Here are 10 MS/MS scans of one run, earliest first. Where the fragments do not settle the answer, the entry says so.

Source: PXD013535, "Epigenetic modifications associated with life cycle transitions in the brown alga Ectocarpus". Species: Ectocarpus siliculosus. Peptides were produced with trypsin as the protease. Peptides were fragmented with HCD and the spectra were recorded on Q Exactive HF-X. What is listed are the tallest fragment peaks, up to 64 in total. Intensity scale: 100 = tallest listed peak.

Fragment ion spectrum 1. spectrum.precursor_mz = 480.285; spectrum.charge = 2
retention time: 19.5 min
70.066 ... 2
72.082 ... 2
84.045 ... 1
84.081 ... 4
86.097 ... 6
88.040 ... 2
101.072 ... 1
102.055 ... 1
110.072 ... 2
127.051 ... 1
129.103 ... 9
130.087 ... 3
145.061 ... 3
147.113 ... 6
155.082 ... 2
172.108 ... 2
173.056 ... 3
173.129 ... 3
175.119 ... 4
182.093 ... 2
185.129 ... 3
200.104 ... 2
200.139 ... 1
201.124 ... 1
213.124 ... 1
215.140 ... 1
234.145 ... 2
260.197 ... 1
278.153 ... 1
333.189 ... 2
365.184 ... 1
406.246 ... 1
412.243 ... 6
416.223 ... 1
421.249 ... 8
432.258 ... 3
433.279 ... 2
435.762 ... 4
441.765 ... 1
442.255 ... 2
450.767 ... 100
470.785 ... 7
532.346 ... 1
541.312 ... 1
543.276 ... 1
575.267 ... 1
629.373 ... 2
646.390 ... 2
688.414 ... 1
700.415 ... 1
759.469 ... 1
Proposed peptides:
#1 QAINVAKSK as its M+1 isotope - 85%
#2 other - 15%
Observed mass: 958.555 Da (M+1 peak)
Residues the ladder does not order: Q1-A2, A6-K7
What each peak is:
| m/z | ion |
|---|---|
| 72.082 | immonium V |
| 84.045 | immonium Q-NH3 |
| 84.081 | immonium K-NH3 |
| 86.097 | immonium L/I |
| 101.072 | a1+ |
| 129.103 | y1-H2O+ |
| 130.087 | y1-NH3+ |
| 147.113 | y1+ |
| 172.108 | a2+ |
| 182.093 | b2-H2O+ |
| 200.104 | b2+ |
| 234.145 | y2+ |
| 433.279 | y4+ |
| 470.785 | precursor-H2O++ |
| 532.346 | y5+ |
| 646.390 | y6+ |
| 759.469 | y7+ |

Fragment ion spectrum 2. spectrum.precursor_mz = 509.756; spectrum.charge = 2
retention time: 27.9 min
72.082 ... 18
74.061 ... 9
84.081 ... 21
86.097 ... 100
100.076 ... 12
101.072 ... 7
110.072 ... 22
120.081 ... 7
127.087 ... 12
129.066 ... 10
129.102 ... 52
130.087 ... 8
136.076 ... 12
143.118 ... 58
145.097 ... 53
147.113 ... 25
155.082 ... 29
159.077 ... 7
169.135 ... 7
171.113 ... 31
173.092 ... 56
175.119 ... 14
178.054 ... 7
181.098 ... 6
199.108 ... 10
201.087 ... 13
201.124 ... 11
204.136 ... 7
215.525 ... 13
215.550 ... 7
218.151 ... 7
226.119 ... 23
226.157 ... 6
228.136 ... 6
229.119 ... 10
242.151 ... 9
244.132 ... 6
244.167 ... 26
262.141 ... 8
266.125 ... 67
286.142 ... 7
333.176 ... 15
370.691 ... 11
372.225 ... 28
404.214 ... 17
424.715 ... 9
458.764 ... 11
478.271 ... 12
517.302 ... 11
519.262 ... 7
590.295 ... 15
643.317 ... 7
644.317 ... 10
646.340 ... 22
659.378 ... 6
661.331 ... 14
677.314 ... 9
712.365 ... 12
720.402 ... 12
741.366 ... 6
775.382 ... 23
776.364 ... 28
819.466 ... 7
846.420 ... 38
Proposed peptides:
#1 AGLDAAM(ox)PAGK as its M+1 isotope - 99%
Observed mass: 1017.497 Da (M+1 peak)
Residues the ladder does not order: A1-G2, P8-A9
What each peak is:
| m/z | ion |
|---|---|
| 84.081 | immonium K-NH3 |
| 86.097 | immonium L/I |
| 101.072 | a2+ |
| 129.066 | b2+ |
| 129.102 | y1-H2O+ |
| 130.087 | y1-NH3+ |
| 147.113 | y1+ |
| 204.136 | y2+ |
| 226.119 | int PAG |
| 242.151 | b3+ |
| 286.142 | int GLD |
| 372.225 | y4+ |
| 519.262 | y5+ |
| 590.295 | y6+ |
| 661.331 | y7+ |
| 712.365 | y8-CH4SO+ |
| 776.364 | y8+ |

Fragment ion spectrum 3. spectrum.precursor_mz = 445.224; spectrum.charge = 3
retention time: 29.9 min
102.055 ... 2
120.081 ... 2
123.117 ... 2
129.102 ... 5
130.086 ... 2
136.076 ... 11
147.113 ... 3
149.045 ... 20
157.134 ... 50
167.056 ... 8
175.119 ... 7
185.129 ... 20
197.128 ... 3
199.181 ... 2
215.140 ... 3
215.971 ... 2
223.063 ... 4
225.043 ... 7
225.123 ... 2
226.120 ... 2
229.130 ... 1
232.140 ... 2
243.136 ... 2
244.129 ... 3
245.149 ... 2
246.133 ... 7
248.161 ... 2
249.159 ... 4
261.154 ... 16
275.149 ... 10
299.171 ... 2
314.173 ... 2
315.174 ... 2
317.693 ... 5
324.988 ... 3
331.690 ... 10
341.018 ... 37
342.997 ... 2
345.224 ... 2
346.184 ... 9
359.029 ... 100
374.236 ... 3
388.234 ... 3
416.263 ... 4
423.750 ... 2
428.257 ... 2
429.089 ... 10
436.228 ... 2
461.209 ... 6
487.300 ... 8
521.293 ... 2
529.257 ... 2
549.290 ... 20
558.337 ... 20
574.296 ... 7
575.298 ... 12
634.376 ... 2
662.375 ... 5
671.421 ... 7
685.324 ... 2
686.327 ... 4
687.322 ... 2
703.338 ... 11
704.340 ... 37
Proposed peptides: no reliable match
Observed mass: 1332.650 Da

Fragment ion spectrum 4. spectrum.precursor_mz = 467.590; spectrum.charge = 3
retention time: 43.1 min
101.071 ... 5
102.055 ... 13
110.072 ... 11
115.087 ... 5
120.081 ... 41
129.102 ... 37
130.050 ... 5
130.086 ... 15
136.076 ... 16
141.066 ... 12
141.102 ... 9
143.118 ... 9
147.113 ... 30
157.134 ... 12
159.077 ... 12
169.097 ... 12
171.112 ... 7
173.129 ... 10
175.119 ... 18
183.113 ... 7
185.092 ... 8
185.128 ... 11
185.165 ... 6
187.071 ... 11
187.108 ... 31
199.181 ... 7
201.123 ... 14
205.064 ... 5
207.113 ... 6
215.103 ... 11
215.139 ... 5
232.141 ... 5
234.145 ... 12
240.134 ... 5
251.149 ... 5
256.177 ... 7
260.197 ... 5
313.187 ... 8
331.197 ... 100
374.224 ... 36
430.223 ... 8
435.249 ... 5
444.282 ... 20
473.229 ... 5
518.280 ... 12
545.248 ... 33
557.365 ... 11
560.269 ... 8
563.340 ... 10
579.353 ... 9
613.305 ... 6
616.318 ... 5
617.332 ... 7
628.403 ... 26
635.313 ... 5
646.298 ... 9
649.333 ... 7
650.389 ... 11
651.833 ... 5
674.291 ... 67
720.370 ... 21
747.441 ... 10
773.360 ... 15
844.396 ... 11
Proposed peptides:
#1 RVC(pam)DEVAIIPSK - 90%
Observed mass: 1399.748 Da
Residues the ladder does not order: R1-V2
What each peak is:
| m/z | ion |
|---|---|
| 102.055 | immonium E |
| 120.081 | b2-NH3++ |
| 129.102 | y1-H2O+ |
| 130.086 | y1-NH3+ |
| 143.118 | int VA-CO |
| 147.113 | y1+ |
| 157.134 | int AI-CO |
| 171.112 | int VA |
| 185.092 | int PS |
| 185.128 | int AI |
| 234.145 | y2+ |
| 256.177 | b2+ |
| 313.187 | y3-H2O+ |
| 331.197 | y3+ |
| 430.223 | b3+ |
| 444.282 | y4+ |
| 545.248 | b4+ |
| 557.365 | y5+ |
| 628.403 | y6+ |
| 646.298 | a5+ |
| 674.291 | b5+ |
| 773.360 | b6+ |
| 844.396 | b7+ |

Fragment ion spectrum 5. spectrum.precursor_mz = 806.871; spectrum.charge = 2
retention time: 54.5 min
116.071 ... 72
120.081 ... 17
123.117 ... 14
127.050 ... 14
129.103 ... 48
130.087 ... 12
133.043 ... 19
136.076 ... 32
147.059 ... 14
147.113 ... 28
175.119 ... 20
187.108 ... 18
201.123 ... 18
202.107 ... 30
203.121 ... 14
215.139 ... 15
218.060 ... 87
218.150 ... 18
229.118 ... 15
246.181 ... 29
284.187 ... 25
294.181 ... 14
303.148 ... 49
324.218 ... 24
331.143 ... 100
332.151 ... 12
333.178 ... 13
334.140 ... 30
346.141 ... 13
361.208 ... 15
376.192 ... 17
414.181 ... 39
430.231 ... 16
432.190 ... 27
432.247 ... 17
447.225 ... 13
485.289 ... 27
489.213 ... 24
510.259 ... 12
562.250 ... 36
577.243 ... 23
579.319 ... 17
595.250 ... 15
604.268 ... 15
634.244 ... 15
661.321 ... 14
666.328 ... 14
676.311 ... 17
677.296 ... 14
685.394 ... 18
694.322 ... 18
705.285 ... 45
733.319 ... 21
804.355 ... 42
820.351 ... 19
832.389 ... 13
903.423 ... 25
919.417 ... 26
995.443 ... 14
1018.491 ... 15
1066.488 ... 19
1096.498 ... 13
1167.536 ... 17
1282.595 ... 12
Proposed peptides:
#1 C(cam)GLTYVVSEC(pam)KDAP - 75%
#2 other - 25%
Observed mass: 1611.727 Da
What each peak is:
| m/z | ion |
|---|---|
| 116.071 | y1+ |
| 133.043 | a1+ |
| 136.076 | immonium Y |
| 187.108 | y2+ |
| 215.139 | int LT |
| 218.060 | b2+ |
| 303.148 | a3+ |
| 331.143 | b3+ |
| 414.181 | b4-H2O+ |
| 430.231 | y4+ |
| 432.190 | b4+ |
| 489.213 | int C(pam)KDA |
| 577.243 | b5-H2O+ |
| 595.250 | b5+ |
| 666.328 | a6+ |
| 676.311 | b6-H2O+ |
| 694.322 | b6+ |
| 733.319 | y6+ |
| 820.351 | y7+ |
| 919.417 | y8+ |
| 1018.491 | y9+ |
| 1282.595 | y11+ |

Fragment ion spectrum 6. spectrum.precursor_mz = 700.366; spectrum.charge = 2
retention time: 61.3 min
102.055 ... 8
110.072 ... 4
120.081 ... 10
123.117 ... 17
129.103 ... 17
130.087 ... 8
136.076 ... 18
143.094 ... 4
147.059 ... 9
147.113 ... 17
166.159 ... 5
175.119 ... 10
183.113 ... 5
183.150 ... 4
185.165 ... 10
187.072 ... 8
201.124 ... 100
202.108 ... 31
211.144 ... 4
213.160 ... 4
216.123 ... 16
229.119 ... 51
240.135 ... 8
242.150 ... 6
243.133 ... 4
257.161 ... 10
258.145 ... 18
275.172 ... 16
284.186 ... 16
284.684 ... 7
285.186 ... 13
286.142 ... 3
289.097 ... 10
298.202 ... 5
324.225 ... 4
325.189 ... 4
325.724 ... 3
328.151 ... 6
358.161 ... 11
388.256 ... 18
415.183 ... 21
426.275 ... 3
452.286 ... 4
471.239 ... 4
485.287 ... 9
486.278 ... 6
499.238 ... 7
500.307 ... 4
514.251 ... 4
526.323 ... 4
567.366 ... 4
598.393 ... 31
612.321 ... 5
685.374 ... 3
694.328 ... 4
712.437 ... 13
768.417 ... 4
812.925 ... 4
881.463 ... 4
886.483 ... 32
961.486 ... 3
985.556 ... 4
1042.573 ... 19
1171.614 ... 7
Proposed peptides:
#1 DLEGVC(pam)NPIIQK - 90%
Observed mass: 1398.717 Da
Residues the ladder does not order: D1-L2, P8-I9
What each peak is:
| m/z | ion |
|---|---|
| 102.055 | immonium E |
| 129.103 | y1-H2O+ |
| 130.087 | y1-NH3+ |
| 147.113 | y1+ |
| 183.150 | int PI-CO |
| 187.072 | int EG |
| 201.124 | a2+ |
| 211.144 | int PI |
| 229.119 | b2+ |
| 242.150 | int IQ |
| 243.133 | int LE |
| 257.161 | y2-H2O+ |
| 258.145 | y2-NH3+ |
| 275.172 | y2+ |
| 286.142 | int EGV |
| 289.097 | int C(pam)N |
| 325.189 | int NPI |
| 358.161 | b3+ |
| 388.256 | y3+ |
| 415.183 | b4+ |
| 452.286 | int PIIQ |
| 499.238 | int C(pam)NPI |
| 514.251 | b5+ |
| 598.393 | y5+ |
| 712.437 | y6+ |
| 886.483 | y7+ |
| 985.556 | y8+ |
| 1042.573 | y9+ |
| 1171.614 | y10+ |

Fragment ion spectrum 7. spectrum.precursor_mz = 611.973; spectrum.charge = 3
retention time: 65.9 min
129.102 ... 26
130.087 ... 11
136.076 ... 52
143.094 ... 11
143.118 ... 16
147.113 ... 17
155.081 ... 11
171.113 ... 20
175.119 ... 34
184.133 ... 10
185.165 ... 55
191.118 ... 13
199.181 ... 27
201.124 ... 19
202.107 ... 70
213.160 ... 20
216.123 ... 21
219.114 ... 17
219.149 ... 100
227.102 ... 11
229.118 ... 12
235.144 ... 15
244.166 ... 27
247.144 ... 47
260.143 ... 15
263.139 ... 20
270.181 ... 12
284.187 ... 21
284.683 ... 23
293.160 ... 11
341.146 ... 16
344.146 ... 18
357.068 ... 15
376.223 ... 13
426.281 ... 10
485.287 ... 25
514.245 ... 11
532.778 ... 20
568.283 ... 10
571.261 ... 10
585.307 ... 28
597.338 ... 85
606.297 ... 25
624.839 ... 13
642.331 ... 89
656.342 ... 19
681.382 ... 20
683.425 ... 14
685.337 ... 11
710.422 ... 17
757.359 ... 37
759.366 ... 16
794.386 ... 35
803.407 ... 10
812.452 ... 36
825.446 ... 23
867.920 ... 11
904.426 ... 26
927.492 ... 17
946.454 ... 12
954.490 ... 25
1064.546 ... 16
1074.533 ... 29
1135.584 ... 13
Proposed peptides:
#1 VFAFASHGLFN(deam)GPANQR - 99%
Observed mass: 1832.897 Da
Residues the ladder does not order: A3-F4, A5-S6, G8-L9, P13-Q16
What each peak is:
| m/z | ion |
|---|---|
| 175.119 | y1+ |
| 219.149 | a2+ |
| 247.144 | b2+ |
| 293.160 | y5++ |
| 341.146 | int N(deam)GPA |
| 568.283 | y5-NH3+ |
| 585.307 | y5+ |
| 606.297 | y11++ |
| 642.331 | y6+ |
| 685.337 | y13++ |
| 757.359 | y7+ |
| 794.386 | y15++ |
| 867.920 | y16++ |
| 904.426 | y8+ |
| 1074.533 | y10+ |

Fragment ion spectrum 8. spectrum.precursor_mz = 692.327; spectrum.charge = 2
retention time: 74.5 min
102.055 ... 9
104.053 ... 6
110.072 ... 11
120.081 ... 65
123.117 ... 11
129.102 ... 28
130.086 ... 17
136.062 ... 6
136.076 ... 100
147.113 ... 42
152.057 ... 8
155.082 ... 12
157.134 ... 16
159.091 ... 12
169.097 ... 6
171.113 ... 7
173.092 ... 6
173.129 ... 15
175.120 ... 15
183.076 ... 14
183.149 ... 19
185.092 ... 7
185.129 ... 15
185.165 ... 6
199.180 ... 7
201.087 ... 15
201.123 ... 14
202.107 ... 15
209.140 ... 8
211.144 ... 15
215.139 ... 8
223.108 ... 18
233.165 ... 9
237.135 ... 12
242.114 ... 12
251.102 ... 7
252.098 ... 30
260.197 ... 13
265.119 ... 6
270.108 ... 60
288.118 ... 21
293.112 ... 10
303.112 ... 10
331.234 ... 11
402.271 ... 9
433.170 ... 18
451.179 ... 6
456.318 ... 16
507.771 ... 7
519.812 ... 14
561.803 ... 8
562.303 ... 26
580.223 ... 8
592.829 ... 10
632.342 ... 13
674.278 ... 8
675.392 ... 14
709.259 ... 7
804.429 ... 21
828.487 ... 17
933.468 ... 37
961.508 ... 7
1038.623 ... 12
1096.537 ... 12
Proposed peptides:
#1 (fo)-ATSYEEIC(cam)AAIK - 90%
Observed mass: 1382.639 Da
Residues the ladder does not order: A1-T2
What each peak is:
| m/z | ion |
|---|---|
| 102.055 | immonium E |
| 129.102 | y1-H2O+ |
| 130.086 | y1-NH3+ |
| 136.076 | immonium Y |
| 147.113 | y1+ |
| 157.134 | int AI-CO |
| 173.092 | a2+ |
| 183.076 | b2-H2O+ |
| 185.129 | int AI |
| 201.087 | b2+ |
| 223.108 | int SY-CO |
| 251.102 | int SY |
| 260.197 | y2+ |
| 265.119 | int YE-CO |
| 270.108 | b3-H2O+ |
| 288.118 | b3+ |
| 293.112 | int YE |
| 303.112 | int C(cam)AA |
| 331.234 | y3+ |
| 402.271 | y4+ |
| 433.170 | b4-H2O+ |
| 451.179 | b4+ |
| 562.303 | y5+ |
| 580.223 | b5+ |
| 675.392 | y6+ |
| 709.259 | b6+ |
| 804.429 | y7+ |
| 933.468 | y8+ |
| 1096.537 | y9+ |

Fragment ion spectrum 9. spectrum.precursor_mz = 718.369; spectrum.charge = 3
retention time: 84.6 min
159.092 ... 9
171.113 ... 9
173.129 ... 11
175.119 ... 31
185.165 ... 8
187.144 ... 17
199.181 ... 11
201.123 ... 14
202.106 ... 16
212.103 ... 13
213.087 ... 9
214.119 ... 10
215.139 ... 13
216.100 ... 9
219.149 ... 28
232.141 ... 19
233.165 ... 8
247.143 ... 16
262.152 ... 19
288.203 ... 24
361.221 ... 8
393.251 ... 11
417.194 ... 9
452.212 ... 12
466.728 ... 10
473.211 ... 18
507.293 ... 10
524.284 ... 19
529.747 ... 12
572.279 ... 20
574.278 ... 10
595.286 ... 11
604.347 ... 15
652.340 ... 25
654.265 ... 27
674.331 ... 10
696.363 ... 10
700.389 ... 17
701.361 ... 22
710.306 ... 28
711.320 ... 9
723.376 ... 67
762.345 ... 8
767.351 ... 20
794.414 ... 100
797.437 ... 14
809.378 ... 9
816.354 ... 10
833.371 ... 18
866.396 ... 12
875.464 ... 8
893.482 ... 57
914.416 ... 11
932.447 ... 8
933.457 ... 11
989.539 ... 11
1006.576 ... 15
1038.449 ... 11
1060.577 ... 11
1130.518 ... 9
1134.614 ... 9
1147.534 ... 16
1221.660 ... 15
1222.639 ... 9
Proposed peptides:
#1 VNQN(deam)AAYAVSGALVAAQYVSR - 60%
#2 VNQ(deam)NAAYAVSGALVAAQYVSR - 30%
#3 VN(deam)QNAAYAVSGALVAAQYVSR - 5%
The peaks do not settle the modification site.
Observed mass: 2152.085 Da
What each peak is for the leading candidate:
| m/z | ion |
|---|---|
| 171.113 | int AV |
| 175.119 | y1+ |
| 214.119 | b2+ |
| 216.100 | int SGA |
| 262.152 | y2+ |
| 361.221 | y3+ |
| 524.284 | y4+ |
| 652.340 | y5+ |
| 723.376 | y6+ |
| 762.345 | b7+ |
| 794.414 | y7+ |
| 816.354 | b8-NH3+ |
| 833.371 | b8+ |
| 875.464 | y8-H2O+ |
| 893.482 | y8+ |
| 932.447 | b9+ |
| 989.539 | y9-NH3+ |
| 1006.576 | y9+ |
| 1060.577 | y10-NH3+ |
| 1130.518 | b12-NH3+ |
| 1134.614 | y11+ |
| 1147.534 | b12+ |
| 1221.660 | y12+ |

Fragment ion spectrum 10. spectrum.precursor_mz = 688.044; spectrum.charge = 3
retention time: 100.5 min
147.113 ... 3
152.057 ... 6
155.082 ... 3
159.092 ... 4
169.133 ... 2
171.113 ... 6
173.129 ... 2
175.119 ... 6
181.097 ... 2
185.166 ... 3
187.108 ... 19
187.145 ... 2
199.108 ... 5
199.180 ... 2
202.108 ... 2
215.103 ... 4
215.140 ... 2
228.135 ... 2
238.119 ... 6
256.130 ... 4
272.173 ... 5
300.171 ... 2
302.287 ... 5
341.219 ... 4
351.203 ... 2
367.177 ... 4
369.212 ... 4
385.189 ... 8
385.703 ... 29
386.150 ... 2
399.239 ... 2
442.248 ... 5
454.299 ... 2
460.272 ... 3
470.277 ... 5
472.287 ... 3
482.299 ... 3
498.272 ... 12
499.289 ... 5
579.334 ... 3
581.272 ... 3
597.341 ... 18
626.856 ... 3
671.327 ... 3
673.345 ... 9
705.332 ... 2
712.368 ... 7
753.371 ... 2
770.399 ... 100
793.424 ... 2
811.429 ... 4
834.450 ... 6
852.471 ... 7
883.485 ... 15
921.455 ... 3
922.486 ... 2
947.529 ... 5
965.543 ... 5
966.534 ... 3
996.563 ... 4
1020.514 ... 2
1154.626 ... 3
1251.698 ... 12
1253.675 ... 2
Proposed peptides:
#1 DVPTWIVPGTILPC(pam)NLPR - 70%
#2 other - 30%
Observed mass: 2061.110 Da
What each peak is:
| m/z | ion |
|---|---|
| 155.082 | int PG |
| 159.092 | immonium W |
| 171.113 | int PT-CO |
| 175.119 | y1+ |
| 181.097 | int PT-H2O |
| 187.108 | a2+ |
| 187.145 | int TI-CO |
| 199.108 | int PT |
| 215.103 | b2+ |
| 215.140 | int TI |
| 228.135 | int NL |
| 238.119 | int PGT-H2O |
| 256.130 | int PGT |
| 272.173 | y2+ |
| 300.171 | int WI |
| 367.177 | int PTW-H2O |
| 369.212 | int PGTI |
| 385.189 | int PTW |
| 385.703 | y6++ |
| 386.150 | int PC(pam)N |
| 399.239 | int WIV |
| 442.248 | y7++ |
| 482.299 | int PGTIL |
| 498.272 | int PTWI |
| 581.272 | b5-H2O+ |
| 597.341 | int PTWIV |
| 673.345 | y5+ |
| 712.368 | b6+ |
| 753.371 | y6-NH3+ |
| 770.399 | y6+ |
| 793.424 | b7-H2O+ |
| 811.429 | b7+ |
| 883.485 | y7+ |
| 965.543 | y17-NH3++ |
| 996.563 | y8+ |
| 1154.626 | y10+ |
| 1251.698 | y11+ |